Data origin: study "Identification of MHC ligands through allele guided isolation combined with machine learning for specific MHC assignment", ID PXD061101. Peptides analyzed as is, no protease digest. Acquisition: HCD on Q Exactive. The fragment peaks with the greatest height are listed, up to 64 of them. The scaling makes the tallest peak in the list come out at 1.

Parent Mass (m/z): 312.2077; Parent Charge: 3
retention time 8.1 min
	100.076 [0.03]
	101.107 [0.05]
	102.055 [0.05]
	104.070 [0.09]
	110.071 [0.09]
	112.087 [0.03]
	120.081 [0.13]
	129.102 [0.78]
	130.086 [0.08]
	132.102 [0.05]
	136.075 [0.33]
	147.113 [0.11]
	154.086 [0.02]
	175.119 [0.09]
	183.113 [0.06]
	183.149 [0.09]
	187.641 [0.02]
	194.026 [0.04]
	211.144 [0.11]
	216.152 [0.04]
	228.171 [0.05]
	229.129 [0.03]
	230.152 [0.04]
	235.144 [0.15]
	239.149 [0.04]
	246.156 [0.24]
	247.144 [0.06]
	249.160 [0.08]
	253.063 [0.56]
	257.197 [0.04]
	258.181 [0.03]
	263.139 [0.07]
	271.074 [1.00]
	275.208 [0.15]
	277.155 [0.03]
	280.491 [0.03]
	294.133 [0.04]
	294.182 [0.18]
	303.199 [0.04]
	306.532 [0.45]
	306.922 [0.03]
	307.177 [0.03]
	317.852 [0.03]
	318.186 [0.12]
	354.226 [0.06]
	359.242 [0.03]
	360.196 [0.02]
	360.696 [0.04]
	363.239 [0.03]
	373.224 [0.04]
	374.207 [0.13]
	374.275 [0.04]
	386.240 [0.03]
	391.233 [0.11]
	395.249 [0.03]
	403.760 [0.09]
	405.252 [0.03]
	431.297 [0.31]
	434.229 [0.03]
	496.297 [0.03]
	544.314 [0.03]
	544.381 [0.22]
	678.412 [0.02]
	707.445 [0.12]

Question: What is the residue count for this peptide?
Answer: 8 residues long.

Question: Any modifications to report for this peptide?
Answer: No modifications to list.

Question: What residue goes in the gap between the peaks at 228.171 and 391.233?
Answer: Observed difference: 163.062. Matching residue: tyrosine (Y). Residue mass: 163.063.

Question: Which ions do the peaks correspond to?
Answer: {"y1": 147.11, "y2": 275.21, "y3": 374.28, "y3^2": 187.64, "y4": 431.30, "y4^2": 216.15, "y5": 544.38, "y6": 707.45, "y6^2": 354.23, "y7^2": 403.76, "b2": 228.17, "b3": 391.23, "y1-18": 129.10, "y1-17": 130.09, "y2-18": 257.20, "y2-17": 258.18, "y7-17^2": 395.25, "b2-17": 211.14, "b3-18": 373.22, "b3-17": 374.21, "b5-17": 544.31, "b7-17^2": 386.24, "a1": 101.11, "a3": 363.24, "prec-17^3": 306.53, "immonium Y": 136.08}

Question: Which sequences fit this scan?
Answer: KVYLGVKK, 0.99

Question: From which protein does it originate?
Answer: Arf-GAP with Rho-GAP domain, ANK repeat and PH domain-containing protein 1 (ARAP1, Q96P48), residues 1343 to 1350.

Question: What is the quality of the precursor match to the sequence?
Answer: The deviation from the calculated m/z of 312.2077 is +0.1 ppm.